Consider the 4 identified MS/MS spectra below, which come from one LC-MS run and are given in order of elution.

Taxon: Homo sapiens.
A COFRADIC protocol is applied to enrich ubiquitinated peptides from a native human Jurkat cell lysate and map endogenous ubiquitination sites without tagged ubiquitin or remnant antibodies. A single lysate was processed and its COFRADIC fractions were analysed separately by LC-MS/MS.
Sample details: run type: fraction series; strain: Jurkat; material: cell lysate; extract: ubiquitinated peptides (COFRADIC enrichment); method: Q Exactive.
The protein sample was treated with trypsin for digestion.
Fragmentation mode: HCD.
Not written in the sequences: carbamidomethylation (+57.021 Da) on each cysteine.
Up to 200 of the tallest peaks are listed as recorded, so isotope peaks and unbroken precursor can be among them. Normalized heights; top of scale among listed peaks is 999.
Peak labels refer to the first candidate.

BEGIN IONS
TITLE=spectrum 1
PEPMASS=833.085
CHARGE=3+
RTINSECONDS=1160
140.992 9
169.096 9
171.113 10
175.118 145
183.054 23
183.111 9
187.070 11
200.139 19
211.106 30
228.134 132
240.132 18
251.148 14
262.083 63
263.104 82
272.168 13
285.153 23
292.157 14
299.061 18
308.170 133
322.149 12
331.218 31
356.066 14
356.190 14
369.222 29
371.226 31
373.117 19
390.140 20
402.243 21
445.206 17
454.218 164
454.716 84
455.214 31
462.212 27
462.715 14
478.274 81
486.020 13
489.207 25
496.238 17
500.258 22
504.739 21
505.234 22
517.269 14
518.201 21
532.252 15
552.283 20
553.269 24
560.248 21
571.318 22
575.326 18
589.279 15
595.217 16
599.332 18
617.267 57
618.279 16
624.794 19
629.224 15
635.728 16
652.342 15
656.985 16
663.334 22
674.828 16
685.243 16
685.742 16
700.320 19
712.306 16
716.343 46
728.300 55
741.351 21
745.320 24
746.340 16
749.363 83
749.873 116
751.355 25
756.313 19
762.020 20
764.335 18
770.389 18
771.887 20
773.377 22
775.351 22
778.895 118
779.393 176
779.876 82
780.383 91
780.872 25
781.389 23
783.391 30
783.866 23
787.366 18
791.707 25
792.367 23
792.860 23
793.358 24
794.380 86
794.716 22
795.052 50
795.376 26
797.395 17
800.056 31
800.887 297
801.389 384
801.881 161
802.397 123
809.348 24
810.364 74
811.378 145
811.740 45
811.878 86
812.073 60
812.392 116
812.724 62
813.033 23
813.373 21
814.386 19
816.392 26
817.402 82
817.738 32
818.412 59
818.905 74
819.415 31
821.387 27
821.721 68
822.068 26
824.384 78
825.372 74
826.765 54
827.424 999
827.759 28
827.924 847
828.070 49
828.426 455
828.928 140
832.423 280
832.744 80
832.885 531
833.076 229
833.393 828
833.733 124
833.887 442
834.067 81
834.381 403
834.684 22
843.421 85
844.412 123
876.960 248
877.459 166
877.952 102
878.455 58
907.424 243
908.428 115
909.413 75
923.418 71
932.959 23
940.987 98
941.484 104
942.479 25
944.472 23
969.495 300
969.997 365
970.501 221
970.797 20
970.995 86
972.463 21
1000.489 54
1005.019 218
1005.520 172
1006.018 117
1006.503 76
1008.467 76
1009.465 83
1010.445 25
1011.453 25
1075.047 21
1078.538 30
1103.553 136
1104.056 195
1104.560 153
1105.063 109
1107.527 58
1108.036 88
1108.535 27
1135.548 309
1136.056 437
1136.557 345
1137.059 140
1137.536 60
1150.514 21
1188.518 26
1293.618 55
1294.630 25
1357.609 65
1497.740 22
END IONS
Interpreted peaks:
175.118 → y(1) +R
331.218 → y(2) +R
778.895 → y(16)^2
827.424 → y(17)^2 +P
876.960 → y(18)^2 +V
940.987 → y(19)^2 +Q
969.495 → y(20)^2 +G
1005.019 → y(21)^2 +A
1078.538 → y(22)^2 +M[+15.9949]
1135.548 → y(24)^2 +GG
800.056 → y(25)^3 +Q
228.134 → b(2) +VQ
285.153 → b(3) +G
489.207 → b(5) +GM[+15.9949]
560.248 → b(6) +A
617.267 → b(7) +G
745.320 → b(8) +Q
770.389 → y(16)-NH3^2
818.905 → y(17)-NH3^2
1103.553 → y(24)-CH4SO^2
211.106 → b(2)-NH3
553.269 → b(7)-CH4SO
728.300 → b(8)-NH3
923.418 → b(10)-H2O
200.139 → a(2)
532.252 → a(6)
833.076 → precursor^3
262.083 → internal GGM[+15.9949]
356.190 → internal AGQV
390.140 → internal QGGM[+15.9949]
779.393 → y(16)^2 isotope
827.924 → y(17)^2 isotope
828.426 → y(17)^2 2nd isotope
828.928 → y(17)^2 3rd isotope
877.459 → y(18)^2 isotope
941.484 → y(19)^2 isotope
969.997 → y(20)^2 isotope
970.501 → y(20)^2 2nd isotope
970.995 → y(20)^2 3rd isotope
1005.520 → y(21)^2 isotope
1006.018 → y(21)^2 2nd isotope
1104.056 → y(24)-CH4SO^2 isotope
1104.560 → y(24)-CH4SO^2 2nd isotope
1105.063 → y(24)-CH4SO^2 3rd isotope
1136.056 → y(24)^2 isotope
1136.557 → y(24)^2 2nd isotope
1137.059 → y(24)^2 3rd isotope
Peptide matches: {"VQGGM[+15.9949]AGQVPPGYSTGGGGGPQPLRR": "90%"}
PTMs: oxidation on M5; Theoretical neutral mass: 2496.2292 Da; Stretches of unproven order: P11-L24

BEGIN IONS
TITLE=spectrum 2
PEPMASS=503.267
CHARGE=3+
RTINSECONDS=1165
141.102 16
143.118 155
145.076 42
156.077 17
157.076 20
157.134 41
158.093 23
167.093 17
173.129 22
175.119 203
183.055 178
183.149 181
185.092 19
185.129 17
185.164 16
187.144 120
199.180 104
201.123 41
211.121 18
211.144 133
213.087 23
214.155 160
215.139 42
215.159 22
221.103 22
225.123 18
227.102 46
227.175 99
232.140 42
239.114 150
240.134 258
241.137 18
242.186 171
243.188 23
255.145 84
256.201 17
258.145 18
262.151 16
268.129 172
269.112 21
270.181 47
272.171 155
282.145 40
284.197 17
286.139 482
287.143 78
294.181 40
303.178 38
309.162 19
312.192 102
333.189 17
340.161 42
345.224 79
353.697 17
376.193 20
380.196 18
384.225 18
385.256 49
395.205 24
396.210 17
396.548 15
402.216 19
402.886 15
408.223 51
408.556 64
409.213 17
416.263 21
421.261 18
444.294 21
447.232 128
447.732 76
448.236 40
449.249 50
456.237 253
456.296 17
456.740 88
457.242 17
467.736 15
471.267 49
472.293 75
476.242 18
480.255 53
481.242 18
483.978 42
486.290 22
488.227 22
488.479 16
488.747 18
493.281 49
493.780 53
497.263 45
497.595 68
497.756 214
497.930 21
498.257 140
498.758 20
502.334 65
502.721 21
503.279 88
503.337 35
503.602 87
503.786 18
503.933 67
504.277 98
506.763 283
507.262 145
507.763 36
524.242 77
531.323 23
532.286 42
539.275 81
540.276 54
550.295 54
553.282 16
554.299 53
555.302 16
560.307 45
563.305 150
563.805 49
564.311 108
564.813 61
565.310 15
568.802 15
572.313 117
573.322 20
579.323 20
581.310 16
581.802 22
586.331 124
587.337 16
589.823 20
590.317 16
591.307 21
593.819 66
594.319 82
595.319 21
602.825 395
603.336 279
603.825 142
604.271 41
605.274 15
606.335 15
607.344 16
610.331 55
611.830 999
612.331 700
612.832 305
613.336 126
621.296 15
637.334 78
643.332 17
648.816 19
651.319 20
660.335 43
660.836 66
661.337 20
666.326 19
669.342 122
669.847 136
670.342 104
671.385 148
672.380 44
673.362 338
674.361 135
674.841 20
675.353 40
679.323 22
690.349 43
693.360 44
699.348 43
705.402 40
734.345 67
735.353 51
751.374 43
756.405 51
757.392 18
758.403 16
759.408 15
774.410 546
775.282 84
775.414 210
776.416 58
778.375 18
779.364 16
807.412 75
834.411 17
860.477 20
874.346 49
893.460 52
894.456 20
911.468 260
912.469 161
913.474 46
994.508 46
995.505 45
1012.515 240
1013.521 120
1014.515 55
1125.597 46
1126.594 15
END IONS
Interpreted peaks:
175.119 → y(1) +R
272.171 → y(2) +P
385.256 → y(3) +L
586.331 → y(5) +NS
673.362 → y(6) +S
774.410 → y(7) +T
911.468 → y(8) +H
456.237 → y(8)^2
1012.515 → y(9) +T
506.763 → y(9)^2
1125.597 → y(10) +L
563.305 → y(10)^2
611.830 → y(11)^2 +P
408.223 → y(11)^3
669.342 → y(12)^2 +D
286.139 → b(2) +[+42.0106]-KD
158.093 → y(1)-NH3
255.145 → y(2)-NH3
756.405 → y(7)-H2O
893.460 → y(8)-H2O
447.232 → y(8)-H2O^2
994.508 → y(9)-H2O
497.756 → y(9)-H2O^2
554.299 → y(10)-H2O^2
602.825 → y(11)-H2O^2
660.335 → y(12)-H2O^2
660.836 → y(12)-NH3^2
268.129 → b(2)-H2O
269.112 → b(2)-NH3
409.213 → b(7)-H2O^2
143.118 → a(1)
258.145 → a(2)
497.263 → precursor-H2O^3
497.595 → precursor-NH3^3
173.129 → internal SL-CO
183.149 → internal PL-CO
185.092 → internal DP-CO
187.144 → internal LT-CO
201.123 → internal SL
211.144 → internal PL
213.087 → internal DP
215.139 → internal LT
221.103 → internal TH-H2O
239.114 → internal TH
294.181 → internal PLT-H2O
312.192 → internal PLT
340.161 → internal THT
449.249 → internal PLTH
550.295 → internal PLTHT
637.334 → internal PLTHTS
287.143 → b(2) isotope
408.556 → y(11)^3 isotope
447.732 → y(8)-H2O^2 isotope
448.236 → y(8)-H2O^2 2nd isotope
456.740 → y(8)^2 isotope
457.242 → y(8)^2 2nd isotope
497.930 → precursor-NH3^3 isotope
498.257 → y(9)-H2O^2 isotope
498.758 → y(9)-H2O^2 2nd isotope
507.262 → y(9)^2 isotope
507.763 → y(9)^2 2nd isotope
563.805 → y(10)^2 isotope
587.337 → y(5) isotope
612.331 → y(11)^2 isotope
612.832 → y(11)^2 2nd isotope
613.336 → y(11)^2 3rd isotope
661.337 → y(12)-NH3^2 isotope
669.847 → y(12)^2 isotope
674.361 → y(6) isotope
775.414 → y(7) isotope
776.416 → y(7) 2nd isotope
894.456 → y(8)-H2O isotope
912.469 → y(8) isotope
913.474 → y(8) 2nd isotope
995.505 → y(9)-H2O isotope
1013.521 → y(9) isotope
1014.515 → y(9) 2nd isotope
1126.594 → y(10) isotope
Peptide matches: {"[+42.0106]-KDPLTHTSNSLPR": "98%"}
PTMs: acetylation on the N-terminus; Theoretical neutral mass: 1506.7791 Da; Stretches of unproven order: N9-S10

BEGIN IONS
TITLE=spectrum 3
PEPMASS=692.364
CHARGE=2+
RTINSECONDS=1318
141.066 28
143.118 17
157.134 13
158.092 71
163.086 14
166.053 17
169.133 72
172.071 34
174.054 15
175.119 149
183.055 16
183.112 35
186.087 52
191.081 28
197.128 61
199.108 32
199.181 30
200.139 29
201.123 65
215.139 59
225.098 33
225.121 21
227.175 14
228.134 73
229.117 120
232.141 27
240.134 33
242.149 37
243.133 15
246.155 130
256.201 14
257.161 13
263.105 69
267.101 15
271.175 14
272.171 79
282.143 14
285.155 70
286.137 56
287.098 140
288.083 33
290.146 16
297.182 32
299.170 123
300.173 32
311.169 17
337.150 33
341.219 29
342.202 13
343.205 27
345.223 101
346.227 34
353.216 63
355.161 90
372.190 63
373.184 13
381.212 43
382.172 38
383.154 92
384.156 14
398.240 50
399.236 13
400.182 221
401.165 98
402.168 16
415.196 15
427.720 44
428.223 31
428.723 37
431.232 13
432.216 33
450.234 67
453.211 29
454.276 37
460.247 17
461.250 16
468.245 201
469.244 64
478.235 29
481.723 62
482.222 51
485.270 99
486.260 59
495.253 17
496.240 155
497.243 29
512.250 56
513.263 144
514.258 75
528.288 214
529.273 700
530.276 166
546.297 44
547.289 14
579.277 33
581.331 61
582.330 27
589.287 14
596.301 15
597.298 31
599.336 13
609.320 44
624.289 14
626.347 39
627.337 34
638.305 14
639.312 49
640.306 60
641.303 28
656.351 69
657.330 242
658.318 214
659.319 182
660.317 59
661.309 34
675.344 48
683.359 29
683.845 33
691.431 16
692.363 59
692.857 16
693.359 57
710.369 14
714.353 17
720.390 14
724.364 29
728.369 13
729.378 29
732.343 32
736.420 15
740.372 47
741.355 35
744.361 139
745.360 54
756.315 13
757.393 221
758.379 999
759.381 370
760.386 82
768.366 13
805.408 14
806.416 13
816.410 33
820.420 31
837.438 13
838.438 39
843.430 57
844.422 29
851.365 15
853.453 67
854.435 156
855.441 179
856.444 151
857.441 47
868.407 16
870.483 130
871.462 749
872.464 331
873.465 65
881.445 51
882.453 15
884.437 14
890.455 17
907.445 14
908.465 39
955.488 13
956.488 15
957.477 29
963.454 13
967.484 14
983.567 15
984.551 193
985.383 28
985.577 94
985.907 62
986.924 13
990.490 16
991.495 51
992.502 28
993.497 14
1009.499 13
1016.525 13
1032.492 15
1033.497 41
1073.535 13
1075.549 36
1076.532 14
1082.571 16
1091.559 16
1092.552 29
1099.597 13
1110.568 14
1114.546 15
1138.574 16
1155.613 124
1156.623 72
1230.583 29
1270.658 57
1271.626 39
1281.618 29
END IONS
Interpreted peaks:
175.119 → y(1) +R
246.155 → y(2) +A
432.216 → y(4) +GQ[+0.9840]
529.273 → y(5) +P
657.330 → y(6) +Q
758.379 → y(7) +T
871.462 → y(8) +L
984.551 → y(9) +L
1155.613 → y(11) +GN
1270.658 → y(12) +D
229.117 → b(2) +LD
286.137 → b(3) +G
400.182 → b(4) +N
513.263 → b(5) +L
626.347 → b(6) +L
855.441 → b(8) +TQ
1138.574 → b(11) +PGQ[+0.9840]
158.092 → y(1)-NH3
415.196 → y(4)-NH3
512.250 → y(5)-NH3
640.306 → y(6)-NH3
740.372 → y(7)-H2O
741.355 → y(7)-NH3
853.453 → y(8)-H2O
854.435 → y(8)-NH3
427.720 → y(8)-NH3^2
382.172 → b(4)-H2O
383.154 → b(4)-NH3
495.253 → b(5)-H2O
496.240 → b(5)-NH3
609.320 → b(6)-NH3
710.369 → b(7)-NH3
837.438 → b(8)-H2O
838.438 → b(8)-NH3
201.123 → a(2)
372.190 → a(4)
485.270 → a(5)
683.359 → precursor-H2O^2
683.845 → precursor-NH3^2
692.363 → precursor^2
172.071 → internal GN
197.128 → internal LT-H2O
199.181 → internal LL-CO
200.139 → internal NL-CO
215.139 → internal LT
227.175 → internal LL
228.134 → internal NL
285.155 → internal GNL
287.098 → internal DGN
341.219 → internal NLL
355.161 → internal PGQ[+0.9840]A
398.240 → internal GNLL
384.156 → b(4)-NH3 isotope
428.223 → y(8)-NH3^2 isotope
497.243 → b(5)-NH3 isotope
530.276 → y(5) isotope
759.381 → y(7) isotope
760.386 → y(7) 2nd isotope
856.444 → b(8) isotope
857.441 → b(8) 2nd isotope
872.464 → y(8) isotope
873.465 → y(8) 2nd isotope
1156.623 → y(11) isotope
Peptide matches: {"LDGNLLTQPGQ[+0.9840]AR": "99%"}
PTMs: deamidation on Q11; Theoretical neutral mass: 1382.7154 Da; Stretches of unproven order: G10-Q11

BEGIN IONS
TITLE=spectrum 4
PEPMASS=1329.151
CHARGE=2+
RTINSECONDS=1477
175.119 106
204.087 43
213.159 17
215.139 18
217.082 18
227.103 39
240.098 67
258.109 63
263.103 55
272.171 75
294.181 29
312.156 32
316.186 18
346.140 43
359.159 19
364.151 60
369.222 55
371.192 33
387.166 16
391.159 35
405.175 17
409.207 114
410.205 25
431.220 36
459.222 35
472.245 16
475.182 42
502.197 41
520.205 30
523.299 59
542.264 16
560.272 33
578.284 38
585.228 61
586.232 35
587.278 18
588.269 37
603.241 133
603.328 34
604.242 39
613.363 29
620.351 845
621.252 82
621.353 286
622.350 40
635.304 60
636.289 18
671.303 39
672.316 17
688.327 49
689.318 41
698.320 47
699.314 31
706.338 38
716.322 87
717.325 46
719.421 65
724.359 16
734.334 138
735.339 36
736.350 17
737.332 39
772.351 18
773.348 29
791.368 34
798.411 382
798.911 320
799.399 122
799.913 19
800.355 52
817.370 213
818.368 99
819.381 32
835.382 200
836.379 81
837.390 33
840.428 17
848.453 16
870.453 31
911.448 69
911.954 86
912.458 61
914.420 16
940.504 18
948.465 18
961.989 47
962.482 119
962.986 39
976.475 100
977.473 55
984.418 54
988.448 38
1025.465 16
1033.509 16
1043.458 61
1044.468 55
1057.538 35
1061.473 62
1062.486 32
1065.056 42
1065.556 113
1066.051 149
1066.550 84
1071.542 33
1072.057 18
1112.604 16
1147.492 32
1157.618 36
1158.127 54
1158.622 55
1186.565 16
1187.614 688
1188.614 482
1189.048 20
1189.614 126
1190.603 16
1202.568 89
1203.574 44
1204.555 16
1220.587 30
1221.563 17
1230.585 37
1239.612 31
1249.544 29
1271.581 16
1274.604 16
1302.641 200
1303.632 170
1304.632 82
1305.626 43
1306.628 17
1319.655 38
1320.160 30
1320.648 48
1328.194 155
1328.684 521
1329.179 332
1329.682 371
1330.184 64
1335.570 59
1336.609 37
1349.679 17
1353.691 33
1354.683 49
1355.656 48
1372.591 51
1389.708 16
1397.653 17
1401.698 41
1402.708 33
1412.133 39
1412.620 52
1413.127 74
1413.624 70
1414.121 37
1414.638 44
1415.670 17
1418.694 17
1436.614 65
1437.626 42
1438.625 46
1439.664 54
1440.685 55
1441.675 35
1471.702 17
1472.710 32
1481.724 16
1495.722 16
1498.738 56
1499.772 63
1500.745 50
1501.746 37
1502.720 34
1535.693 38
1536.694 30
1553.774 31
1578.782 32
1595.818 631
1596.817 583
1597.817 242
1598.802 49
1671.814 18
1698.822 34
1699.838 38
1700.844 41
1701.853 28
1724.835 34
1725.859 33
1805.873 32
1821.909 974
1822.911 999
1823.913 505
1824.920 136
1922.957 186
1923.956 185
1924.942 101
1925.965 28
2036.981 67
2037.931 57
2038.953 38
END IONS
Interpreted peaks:
175.119 → y(1) +R
272.171 → y(2) +P
369.222 → y(3) +P
523.299 → y(5) +PG
620.351 → y(6) +P
719.421 → y(7) +V
848.453 → y(8) +E
1187.614 → y(11) +PNQ
1302.641 → y(12) +D
1401.698 → y(13) +V
1595.818 → y(15) +PP
798.411 → y(15)^2
1821.909 → y(17) +PE
911.448 → y(17)^2
1922.957 → y(18) +T
961.989 → y(18)^2
258.109 → b(2) +EQ
405.175 → b(3) +F
520.205 → b(4) +D
621.252 → b(5) +T
734.334 → b(6) +L
835.382 → b(7) +T
1061.473 → b(9) +PE
603.328 → y(6)-NH3
1481.724 → y(14)-NH3
1578.782 → y(15)-NH3
240.098 → b(2)-H2O
387.166 → b(3)-H2O
502.197 → b(4)-H2O
603.241 → b(5)-H2O
716.322 → b(6)-H2O
817.370 → b(7)-H2O
914.420 → b(8)-H2O
1043.458 → b(9)-H2O
706.338 → a(6)
1319.655 → precursor-H2O^2
215.139 → internal TL
217.082 → internal DT
227.103 → internal PE
263.103 → internal FD
294.181 → internal PPV
312.156 → internal PVD
316.186 → internal TLT
346.140 → internal FDT-H2O
364.151 → internal FDT
391.159 → internal QFD
409.207 → internal PPVD
635.304 → internal PEPPVD
604.242 → b(5)-H2O isotope
621.353 → y(6) isotope
717.325 → b(6)-H2O isotope
735.339 → b(6) isotope
798.911 → y(15)^2 isotope
818.368 → b(7)-H2O isotope
836.379 → b(7) isotope
911.954 → y(17)^2 isotope
912.458 → y(17)^2 2nd isotope
1044.468 → b(9)-H2O isotope
1188.614 → y(11) isotope
1189.614 → y(11) 2nd isotope
1320.160 → precursor-H2O^2 isotope
1402.708 → y(13) isotope
1596.817 → y(15) isotope
1597.817 → y(15) 2nd isotope
1822.911 → y(17) isotope
1823.913 → y(17) 2nd isotope
1824.920 → y(17) 3rd isotope
1923.956 → y(18) isotope
Peptide matches: {"EQFDTLTPEPPVDPNQEVPPGPPR as its M+1 isotope": "90%"}
PTMs: none; Theoretical neutral mass: 2655.2817 Da; Stretches of unproven order: E1-Q2, P8-E9, P14-Q16, P20-G21